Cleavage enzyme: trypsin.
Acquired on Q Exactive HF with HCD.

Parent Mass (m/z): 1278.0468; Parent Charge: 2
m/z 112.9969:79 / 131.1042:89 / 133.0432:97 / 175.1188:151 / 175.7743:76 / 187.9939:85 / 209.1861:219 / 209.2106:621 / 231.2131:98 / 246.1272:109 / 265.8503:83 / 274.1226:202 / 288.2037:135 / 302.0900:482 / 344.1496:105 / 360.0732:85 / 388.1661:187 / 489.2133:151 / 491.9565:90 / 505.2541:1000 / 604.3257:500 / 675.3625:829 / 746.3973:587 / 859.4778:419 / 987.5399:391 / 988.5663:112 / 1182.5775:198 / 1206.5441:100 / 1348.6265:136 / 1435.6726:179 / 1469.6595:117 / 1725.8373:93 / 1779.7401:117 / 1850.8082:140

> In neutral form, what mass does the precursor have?
(m/z − 1.00728) × 2 = 2554.079 Da.

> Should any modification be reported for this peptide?
Yes, it carries carbamidomethylation on C1 and carbamidomethylation on C22.

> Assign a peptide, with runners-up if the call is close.
#1 C(cam)LNTSEANDDSDDMGALAAVGC(cam)LR	high

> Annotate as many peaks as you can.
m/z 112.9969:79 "none" / 131.1042:89 "none" / 133.0432:97 "a1" / 175.1188:151 "y1" / 175.7743:76 "none" / 187.9939:85 "none" / 209.1861:219 "none" / 209.2106:621 "none" / 231.2131:98 "none" / 246.1272:109 "a2" / 265.8503:83 "none" / 274.1226:202 "b2" / 288.2037:135 "y2" / 302.0900:482 "none" / 344.1496:105 "none" / 360.0732:85 "none" / 388.1661:187 "b3" / 489.2133:151 "b4" / 491.9565:90 "none" / 505.2541:1000 "y4" / 604.3257:500 "y5" / 675.3625:829 "y6" / 746.3973:587 "y7" / 859.4778:419 "y8" / 987.5399:391 "y10" / 988.5663:112 "none" / 1182.5775:198 "none" / 1206.5441:100 "none" / 1348.6265:136 "y13" / 1435.6726:179 "y14" / 1469.6595:117 "none" / 1725.8373:93 "none" / 1779.7401:117 "none" / 1850.8082:140 "y18"

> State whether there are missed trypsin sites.
None were missed.

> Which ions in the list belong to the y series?
y1, y2, y4, y5, y6, y7, y8, y10, y13, y14 and y18.

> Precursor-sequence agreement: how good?
From the calculated m/z, 1278.0440, an error of +2.2 ppm follows.